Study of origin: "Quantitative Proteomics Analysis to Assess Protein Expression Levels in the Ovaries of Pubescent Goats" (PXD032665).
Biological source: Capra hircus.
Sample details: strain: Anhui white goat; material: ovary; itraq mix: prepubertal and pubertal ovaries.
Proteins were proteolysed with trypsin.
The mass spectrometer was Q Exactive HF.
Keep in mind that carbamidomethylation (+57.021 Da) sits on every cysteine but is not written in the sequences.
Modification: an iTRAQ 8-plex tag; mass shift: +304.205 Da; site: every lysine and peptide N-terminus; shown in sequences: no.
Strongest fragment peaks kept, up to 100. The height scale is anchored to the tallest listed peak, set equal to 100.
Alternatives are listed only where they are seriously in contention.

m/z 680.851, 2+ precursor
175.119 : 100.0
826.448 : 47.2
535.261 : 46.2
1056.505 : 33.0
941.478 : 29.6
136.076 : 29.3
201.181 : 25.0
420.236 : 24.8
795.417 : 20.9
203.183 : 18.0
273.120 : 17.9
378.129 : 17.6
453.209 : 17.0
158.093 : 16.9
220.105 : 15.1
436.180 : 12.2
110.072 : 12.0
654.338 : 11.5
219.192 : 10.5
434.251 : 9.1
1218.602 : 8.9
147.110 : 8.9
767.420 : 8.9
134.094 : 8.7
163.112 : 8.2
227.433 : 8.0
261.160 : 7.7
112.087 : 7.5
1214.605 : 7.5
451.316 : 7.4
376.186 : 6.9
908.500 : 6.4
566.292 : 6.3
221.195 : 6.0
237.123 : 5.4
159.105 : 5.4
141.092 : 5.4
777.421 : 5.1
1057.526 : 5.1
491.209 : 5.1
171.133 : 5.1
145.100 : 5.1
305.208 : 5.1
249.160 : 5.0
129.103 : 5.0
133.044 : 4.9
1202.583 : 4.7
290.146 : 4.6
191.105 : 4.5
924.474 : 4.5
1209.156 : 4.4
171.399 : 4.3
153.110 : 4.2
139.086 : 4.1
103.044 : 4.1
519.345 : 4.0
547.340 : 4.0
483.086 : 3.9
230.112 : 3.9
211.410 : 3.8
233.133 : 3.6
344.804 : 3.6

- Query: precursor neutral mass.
  M = (m/z − 1.00728) × 2 = 1359.687 Da.

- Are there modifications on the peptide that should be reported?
  No, there is none to report.

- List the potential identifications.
  DDFLIYDR
ID confidence: confident, 99%

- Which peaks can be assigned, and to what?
  112.09,imm. R-17
136.08,imm. Y
158.09,y1-17
175.12,y1
261.16,int FL
273.12,y2-17
290.15,y2
376.19,int DFL
420.24,b1
436.18,y3-17
453.21,y3
535.26,b2
566.29,y4
654.34,a3
767.42,a4
795.42,b4
826.45,y6
908.50,b5
941.48,y7

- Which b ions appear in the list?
  b1, b2, b4 and b5.

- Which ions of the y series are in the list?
  y1, y2, y3, y4, y6 and y7.